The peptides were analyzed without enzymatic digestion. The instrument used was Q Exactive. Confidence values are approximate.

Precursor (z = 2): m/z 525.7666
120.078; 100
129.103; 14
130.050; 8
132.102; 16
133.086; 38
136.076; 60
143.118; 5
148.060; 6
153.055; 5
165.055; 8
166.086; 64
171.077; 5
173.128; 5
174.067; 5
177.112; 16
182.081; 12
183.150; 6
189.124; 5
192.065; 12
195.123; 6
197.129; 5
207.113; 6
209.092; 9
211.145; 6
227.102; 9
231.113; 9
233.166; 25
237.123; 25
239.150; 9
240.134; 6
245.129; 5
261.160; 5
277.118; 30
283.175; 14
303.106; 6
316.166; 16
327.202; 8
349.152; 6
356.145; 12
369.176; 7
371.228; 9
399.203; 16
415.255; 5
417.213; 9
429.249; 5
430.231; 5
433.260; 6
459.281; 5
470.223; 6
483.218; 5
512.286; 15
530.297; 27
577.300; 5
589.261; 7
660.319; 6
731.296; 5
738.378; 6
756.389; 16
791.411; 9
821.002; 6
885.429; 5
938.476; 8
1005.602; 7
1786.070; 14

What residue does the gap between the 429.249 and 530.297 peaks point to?
Gap: 101.048 | Match: threonine (T) | Residue mass: 101.048

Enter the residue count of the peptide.
Peptide length = 9 residues.

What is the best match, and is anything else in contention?
LPFATPEEF
Certainty: 0.99

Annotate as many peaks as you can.
y1 (166.086) | a2 (183.150) | b2 (211.145) | y2-18 (277.118) | PFA internal (316.166) | PEE internal (356.145) | PFAT internal (417.213) | b4 (429.249) | b5-18 (512.286) | b5 (530.297) | b7-18 (738.378) | b7 (756.389) | b8 (885.429)

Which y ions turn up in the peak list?
y1.

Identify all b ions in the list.
b2, b4, b5, b7 and b8.

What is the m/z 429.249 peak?
m/z 429.249, ion b4, the first 4 residues (LPFA), charge 1+.

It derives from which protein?
Bifunctional polynucleotide phosphatase/kinase (PNKP, Q96T60), residues 319 to 327.